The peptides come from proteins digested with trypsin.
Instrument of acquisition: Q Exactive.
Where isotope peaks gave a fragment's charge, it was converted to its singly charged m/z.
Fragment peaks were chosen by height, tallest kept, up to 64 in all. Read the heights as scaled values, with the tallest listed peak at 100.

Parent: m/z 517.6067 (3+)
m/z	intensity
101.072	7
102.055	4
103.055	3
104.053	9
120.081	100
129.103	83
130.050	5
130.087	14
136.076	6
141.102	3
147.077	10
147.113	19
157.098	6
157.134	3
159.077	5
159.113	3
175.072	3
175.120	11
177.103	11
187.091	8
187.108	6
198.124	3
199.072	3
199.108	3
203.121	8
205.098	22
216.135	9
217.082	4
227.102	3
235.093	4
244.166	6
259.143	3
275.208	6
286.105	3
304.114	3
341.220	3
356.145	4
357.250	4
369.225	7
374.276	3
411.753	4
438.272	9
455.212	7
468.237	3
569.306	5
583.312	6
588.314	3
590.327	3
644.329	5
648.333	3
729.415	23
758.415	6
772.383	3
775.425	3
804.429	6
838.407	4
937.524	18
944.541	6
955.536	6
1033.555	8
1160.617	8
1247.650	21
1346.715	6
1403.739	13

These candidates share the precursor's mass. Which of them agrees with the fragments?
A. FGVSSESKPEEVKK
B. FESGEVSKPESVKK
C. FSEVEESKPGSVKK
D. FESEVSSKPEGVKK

A = FGVSSESKPEEVKK. Ion matches (b and y): 10 for A, 4 for B, 4 for C and 4 for D.

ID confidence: very strong
Fragment ions:
m/z 147.113: y1
m/z 275.208: y2
m/z 374.276: y3
m/z 729.415: y6
m/z 944.541: y8
m/z 1160.617: y10
m/z 1247.650: y11
m/z 1346.715: y12
m/z 1403.739: y13
m/z 205.098: b2
m/z 129.103: y1-H2O
m/z 130.087: y1-NH3
m/z 357.250: y3-NH3
m/z 177.103: a2
m/z 147.077: SS-CO internal
m/z 157.098: GV internal
m/z 159.113: VS-CO internal
m/z 175.072: SS internal
m/z 187.108: VS internal
m/z 198.124: SK-H2O internal
m/z 199.072: SE-H2O internal
m/z 199.108: PE-CO internal
m/z 216.135: SK internal
m/z 217.082: SE internal
m/z 227.102: PE internal
m/z 286.105: SSE-H2O internal
m/z 304.114: SSE internal
m/z 356.145: PEE internal
m/z 455.212: PEEV internal
m/z 583.312: PEEVK internal
m/z 102.055: imm. E
m/z 120.081: imm. F